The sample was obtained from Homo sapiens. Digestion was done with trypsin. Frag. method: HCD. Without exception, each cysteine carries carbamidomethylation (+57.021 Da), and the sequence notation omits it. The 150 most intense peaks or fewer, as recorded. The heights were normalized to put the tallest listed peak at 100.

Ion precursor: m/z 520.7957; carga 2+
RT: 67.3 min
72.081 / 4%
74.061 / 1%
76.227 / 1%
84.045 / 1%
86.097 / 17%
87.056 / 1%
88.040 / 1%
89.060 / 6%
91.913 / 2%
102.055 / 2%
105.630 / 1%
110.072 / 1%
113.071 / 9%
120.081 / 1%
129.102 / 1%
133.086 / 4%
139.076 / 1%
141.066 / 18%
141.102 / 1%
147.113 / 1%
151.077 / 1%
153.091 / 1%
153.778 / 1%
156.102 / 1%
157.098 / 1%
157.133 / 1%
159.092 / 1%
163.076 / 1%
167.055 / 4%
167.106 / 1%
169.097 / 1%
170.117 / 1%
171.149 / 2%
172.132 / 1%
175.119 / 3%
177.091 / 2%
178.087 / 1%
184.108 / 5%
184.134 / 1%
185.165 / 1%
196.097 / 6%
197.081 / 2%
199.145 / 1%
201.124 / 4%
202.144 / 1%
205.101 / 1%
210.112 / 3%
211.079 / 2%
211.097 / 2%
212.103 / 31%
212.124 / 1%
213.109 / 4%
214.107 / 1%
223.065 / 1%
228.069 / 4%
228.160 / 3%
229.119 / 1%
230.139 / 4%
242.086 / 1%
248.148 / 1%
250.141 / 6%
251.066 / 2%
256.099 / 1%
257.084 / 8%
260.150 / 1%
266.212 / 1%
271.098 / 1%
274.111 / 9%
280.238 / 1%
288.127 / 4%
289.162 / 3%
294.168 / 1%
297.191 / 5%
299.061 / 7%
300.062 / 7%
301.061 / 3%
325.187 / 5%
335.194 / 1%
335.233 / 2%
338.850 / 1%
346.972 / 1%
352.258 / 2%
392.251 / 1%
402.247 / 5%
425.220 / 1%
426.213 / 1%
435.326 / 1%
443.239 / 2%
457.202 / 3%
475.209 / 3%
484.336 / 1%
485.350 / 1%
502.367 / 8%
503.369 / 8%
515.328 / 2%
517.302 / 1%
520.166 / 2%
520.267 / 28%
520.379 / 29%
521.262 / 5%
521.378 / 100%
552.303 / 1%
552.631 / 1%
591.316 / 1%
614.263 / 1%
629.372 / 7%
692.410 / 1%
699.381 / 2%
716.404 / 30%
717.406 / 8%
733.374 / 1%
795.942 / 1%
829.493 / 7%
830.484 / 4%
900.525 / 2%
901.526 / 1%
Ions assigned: 175.119 -> y1 +R, 289.162 -> y2 +N, 402.247 -> y3 +L, 515.328 -> y4 +I, 629.372 -> y5 +N, 716.404 -> y6 +S, 829.493 -> y7 +I, 900.525 -> y8 +A, 141.066 -> b1 +[+43.0058]-P, 212.103 -> b2 +A, 325.187 -> b3 +I, 699.381 -> y6-NH3, 113.071 -> a1, 184.108 -> a2, 297.191 -> a3, 201.124 -> internal IS, 86.097 -> immonium L/I, 87.056 -> immonium N, 717.406 -> y6 isotope, 901.526 -> y8 isotope
Top candidate: [+43.0058]-PAISNILNR (prob. 99%)
Modifications: carbamylation on the N-terminus
Elemental formula: C44H77N15O14
Calculated monoisotopic mass: 1039.5774 Da
Matched intensity: 32%
Neutral mass: 1039.577 Da
Stretches of unproven order: none